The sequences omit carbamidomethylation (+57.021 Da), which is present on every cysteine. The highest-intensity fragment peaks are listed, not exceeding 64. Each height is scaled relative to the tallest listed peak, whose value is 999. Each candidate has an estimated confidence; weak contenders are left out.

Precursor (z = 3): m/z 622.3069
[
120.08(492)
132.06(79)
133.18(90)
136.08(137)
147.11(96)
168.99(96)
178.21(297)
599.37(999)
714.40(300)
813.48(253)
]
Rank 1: TTIDDETEFVDPEILK - 0.90
Theoretical neutral mass: 1863.8990 Da
Mass error: -0.0 ppm
Bonds covered: 4 of 15
Source protein: Cap-specific mRNA (nucleoside-2'-O-)-methyltransferase 1 (LOC113498702, A0A7E5W1W8)
Taxon: Trichoplusia ni
Observed mass: 1863.899 Da
Order not fixed by the main ion series: T1-F9, P12-L15
Assigned peaks: 147.11 y1; 599.37 y5; 714.40 y6; 813.48 y7; 120.08 imm. F

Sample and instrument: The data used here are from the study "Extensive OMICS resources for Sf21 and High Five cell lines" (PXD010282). Species listed for the study: Spodoptera frugiperda and Trichoplusia ni. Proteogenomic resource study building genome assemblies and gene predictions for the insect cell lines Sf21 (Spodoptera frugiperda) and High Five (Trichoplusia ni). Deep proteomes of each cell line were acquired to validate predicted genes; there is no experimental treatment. Sample details: strain: High Five; material: cells; extract: tryptic peptides, high pH reversed-phase prefractionated; method: MaxQuant Andromeda peak list, HCD FTMS. The protease used was trypsin. Fragments with a clear isotope pattern were recalculated as singly charged ions.